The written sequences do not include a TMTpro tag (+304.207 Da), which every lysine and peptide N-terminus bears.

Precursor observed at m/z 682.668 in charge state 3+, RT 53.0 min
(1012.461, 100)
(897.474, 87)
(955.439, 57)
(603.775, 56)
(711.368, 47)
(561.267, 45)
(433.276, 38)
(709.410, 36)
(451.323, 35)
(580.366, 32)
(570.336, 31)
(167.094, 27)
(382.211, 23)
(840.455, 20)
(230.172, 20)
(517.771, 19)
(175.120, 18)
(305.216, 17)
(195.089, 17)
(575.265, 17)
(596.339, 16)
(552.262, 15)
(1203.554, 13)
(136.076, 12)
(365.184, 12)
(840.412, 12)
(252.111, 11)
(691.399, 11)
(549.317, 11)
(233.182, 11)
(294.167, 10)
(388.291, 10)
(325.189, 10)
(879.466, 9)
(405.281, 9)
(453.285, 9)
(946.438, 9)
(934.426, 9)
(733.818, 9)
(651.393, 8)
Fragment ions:
- 1012.461: b6
- 897.474: y5
- 955.439: b5
- 603.775: b8++
- 711.368: b3
- 433.276: b1
- 709.410: y3
- 451.323: y1
- 580.366: y2
- 167.094: int. GH-CO
- 840.455: y4
- 517.771: y6++
- 305.216: tag ion
- 195.089: int. GH
- 575.265: b7++
- 596.339: b2
- 136.076: imm. Y
- 840.412: b4
- 252.111: int. GHG
- 691.399: y3-H2O
- 879.466: y5-H2O
- 405.281: a1
- 733.818: b10++
Hits:
1. QYDEDGHGMEEK - 99%
Formula: C74[13C]14H134N18[15N]4O31S; Monoisotopic mass: 2044.9657 Da; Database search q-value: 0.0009; Protein: Kinesin light chain 4 (Klc4, Q9DBS5); Taxon: Mus musculus; Observed mass: 2044.982 Da; Order taken from the database: none

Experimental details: Source organism: Mus musculus. Hippocampal tissue fractions run on short gels, in-gel trypsin digestion, TMT18-plex labelling, pooled, basic pH RP fractionation, nano C18 90 min gradient LC-MS/MS on Orbitrap Exploris 480, data-dependent HCD. Conditions of this sample: run type: fraction series; material: hippocampus; fraction: 14. For digestion, trypsin was used. Mass spectrometer: Orbitrap Exploris 480. Fragmentation method: HCD.